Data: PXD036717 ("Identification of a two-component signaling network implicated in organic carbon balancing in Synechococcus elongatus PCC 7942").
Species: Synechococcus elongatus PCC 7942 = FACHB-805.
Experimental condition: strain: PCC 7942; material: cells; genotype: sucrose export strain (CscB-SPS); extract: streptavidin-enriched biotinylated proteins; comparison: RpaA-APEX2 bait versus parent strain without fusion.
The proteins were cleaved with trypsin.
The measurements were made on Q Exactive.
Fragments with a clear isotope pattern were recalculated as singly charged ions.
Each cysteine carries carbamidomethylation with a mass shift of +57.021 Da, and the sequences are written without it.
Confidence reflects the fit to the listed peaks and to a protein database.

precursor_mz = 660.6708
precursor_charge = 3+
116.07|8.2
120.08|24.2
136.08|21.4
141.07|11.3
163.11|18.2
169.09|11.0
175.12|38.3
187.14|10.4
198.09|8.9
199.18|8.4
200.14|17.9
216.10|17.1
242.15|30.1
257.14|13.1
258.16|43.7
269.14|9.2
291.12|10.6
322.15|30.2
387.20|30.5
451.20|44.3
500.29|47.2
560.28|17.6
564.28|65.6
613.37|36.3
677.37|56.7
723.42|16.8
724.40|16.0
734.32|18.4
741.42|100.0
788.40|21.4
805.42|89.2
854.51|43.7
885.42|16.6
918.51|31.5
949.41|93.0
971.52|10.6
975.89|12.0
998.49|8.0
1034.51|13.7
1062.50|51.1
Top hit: RM(ox)QGSTGTNLLQLLEM(ox)R, probability 99%
PTMs: oxidation on M2 and oxidation on M16 | Chemical formula: C80H142N26O28S2 | Monoisotopic mass: 1978.9928 Da | Error: -1.1 ppm | Matched intensity: 79% | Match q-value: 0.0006 | From protein: Small ribosomal subunit protein uS4 (rpsD, Q31N52) | Location: 75-91 | Organism: Synechococcus elongatus | Residues the ladder does not order: R1-G7, T8-N9
Fragment matches: 175.12 (y1); 198.09 (internal TN-H2O); 216.10 (internal TN); 242.15 (internal LQ); 258.16 (y2-CH4SO); 322.15 (y2); 387.20 (y3-CH4SO); 451.20 (y3); 500.29 (y4-CH4SO); 564.28 (y4); 613.37 (y5-CH4SO); 677.37 (y5); 734.32 (b7); 741.42 (y6-CH4SO); 788.40 (y6-NH3); 805.42 (y6); 854.51 (y7-CH4SO); 885.42 (b9-CH4SO); 918.51 (y7); 949.41 (b9); 1034.51 (a10); 1062.50 (b10)